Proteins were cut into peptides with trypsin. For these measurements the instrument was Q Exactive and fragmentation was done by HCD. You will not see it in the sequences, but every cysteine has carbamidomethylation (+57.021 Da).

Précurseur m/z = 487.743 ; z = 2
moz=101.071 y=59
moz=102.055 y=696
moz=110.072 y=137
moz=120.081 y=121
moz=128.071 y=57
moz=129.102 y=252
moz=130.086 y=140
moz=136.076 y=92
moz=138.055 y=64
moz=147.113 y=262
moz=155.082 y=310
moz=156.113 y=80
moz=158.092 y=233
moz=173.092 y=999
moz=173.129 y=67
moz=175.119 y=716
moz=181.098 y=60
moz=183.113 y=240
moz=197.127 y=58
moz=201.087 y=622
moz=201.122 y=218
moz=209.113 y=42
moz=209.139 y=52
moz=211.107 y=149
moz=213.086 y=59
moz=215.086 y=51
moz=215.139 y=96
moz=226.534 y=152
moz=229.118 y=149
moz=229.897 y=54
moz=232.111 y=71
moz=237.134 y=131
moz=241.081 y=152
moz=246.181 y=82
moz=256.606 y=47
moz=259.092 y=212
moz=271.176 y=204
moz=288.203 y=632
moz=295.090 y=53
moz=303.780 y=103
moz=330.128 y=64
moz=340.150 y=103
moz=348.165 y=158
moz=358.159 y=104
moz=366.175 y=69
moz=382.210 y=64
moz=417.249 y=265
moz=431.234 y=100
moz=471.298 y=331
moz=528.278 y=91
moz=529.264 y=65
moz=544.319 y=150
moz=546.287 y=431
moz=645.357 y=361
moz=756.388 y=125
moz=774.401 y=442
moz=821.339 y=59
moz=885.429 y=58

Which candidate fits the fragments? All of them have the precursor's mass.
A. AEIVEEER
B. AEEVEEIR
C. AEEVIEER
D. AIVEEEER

B, sequence AEEVEEIR.

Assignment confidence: 99%
Assigned peaks:
E immonium 102.055
y_1-NH3 158.092
a_2 173.092
y_1 175.119
b_2 201.087
internal EV-CO 201.122
internal EV-H2O 211.107
internal EV 229.118
internal EE-H2O 241.081
internal EE 259.092
y_2-NH3 271.176
y_2 288.203
b_3 330.128
internal EEV-H2O 340.150
internal EEV 358.159
y_3 417.249
y_4-H2O 528.278
y_4-NH3 529.264
y_4 546.287
y_5 645.357
y_6-H2O 756.388
y_6 774.401
y_7-H2O 885.429